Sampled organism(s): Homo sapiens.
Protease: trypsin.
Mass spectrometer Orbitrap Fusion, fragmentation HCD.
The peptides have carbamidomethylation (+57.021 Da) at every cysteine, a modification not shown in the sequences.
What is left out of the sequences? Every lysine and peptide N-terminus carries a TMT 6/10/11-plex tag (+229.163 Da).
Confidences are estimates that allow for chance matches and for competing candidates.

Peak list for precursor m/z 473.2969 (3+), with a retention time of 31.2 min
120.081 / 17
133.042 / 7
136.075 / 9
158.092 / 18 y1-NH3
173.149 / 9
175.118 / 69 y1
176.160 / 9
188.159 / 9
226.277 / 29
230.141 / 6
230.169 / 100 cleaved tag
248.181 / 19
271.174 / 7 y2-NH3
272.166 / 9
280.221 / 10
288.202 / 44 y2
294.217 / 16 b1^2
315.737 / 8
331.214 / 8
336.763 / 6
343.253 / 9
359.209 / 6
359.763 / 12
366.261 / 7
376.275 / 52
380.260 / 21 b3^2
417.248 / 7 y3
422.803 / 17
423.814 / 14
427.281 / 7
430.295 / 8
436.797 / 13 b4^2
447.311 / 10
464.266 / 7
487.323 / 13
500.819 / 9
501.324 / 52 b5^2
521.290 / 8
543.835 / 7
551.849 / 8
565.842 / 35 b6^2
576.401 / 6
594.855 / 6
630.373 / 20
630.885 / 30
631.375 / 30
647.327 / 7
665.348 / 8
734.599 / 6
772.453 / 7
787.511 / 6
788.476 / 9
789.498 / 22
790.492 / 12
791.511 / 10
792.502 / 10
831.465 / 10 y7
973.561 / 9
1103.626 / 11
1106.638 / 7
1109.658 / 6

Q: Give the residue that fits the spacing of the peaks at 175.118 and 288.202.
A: The residue matching the gap of 113.084 is leucine or isoleucine (L/I), residue mass 113.084.

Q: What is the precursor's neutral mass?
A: Computed: 1416.869 Da. Method: (m/z − 1.00728) × 3.

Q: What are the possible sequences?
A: KATIEELR, very high

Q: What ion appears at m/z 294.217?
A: That peak, m/z 294.217, is b1^2: the first residue (K), charge 2+.

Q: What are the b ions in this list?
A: b1, b3, b4, b5 and b6.

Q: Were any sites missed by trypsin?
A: Uncut after K1; total 1.